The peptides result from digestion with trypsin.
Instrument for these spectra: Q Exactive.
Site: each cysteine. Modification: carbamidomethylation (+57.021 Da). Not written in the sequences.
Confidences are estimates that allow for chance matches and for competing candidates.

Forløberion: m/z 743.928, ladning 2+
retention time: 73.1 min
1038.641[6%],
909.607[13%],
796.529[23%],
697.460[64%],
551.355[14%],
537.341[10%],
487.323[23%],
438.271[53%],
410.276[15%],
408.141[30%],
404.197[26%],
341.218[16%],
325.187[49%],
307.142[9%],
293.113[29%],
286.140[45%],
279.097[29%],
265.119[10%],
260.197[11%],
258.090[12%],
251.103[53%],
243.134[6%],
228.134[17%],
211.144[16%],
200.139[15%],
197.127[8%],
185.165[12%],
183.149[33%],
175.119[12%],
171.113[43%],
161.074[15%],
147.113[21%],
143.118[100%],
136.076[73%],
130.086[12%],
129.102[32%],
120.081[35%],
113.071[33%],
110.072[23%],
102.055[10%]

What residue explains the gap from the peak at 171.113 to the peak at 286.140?
gap=115.027; residue=aspartate (D); residue mass=115.027

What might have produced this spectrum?
1) GIDYEIVPINLIK	high

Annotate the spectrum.
102.055 is E immonium, 129.102 is y1-18, 130.086 is y1-17, 136.076 is Y immonium, 143.118 is a2, 147.113 is y1, 171.113 is b2, 183.149 is int. PI-28, 197.127 is int. VP, 200.139 is int. IN-28, 211.144 is int. PI, 228.134 is int. IN, 243.134 is int. EI, 251.103 is int. DY-28, 260.197 is y2, 265.119 is int. YE-28, 279.097 is int. DY, 286.140 is b3, 293.113 is int. YE, 325.187 is int. PIN, 341.218 is int. INL, 408.141 is int. DYE, 438.271 is int. PINL, 487.323 is y4, 551.355 is int. PINLI, 697.460 is y6, 796.529 is y7, 909.607 is y8

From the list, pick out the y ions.
y1, y2, y4, y6, y7 and y8.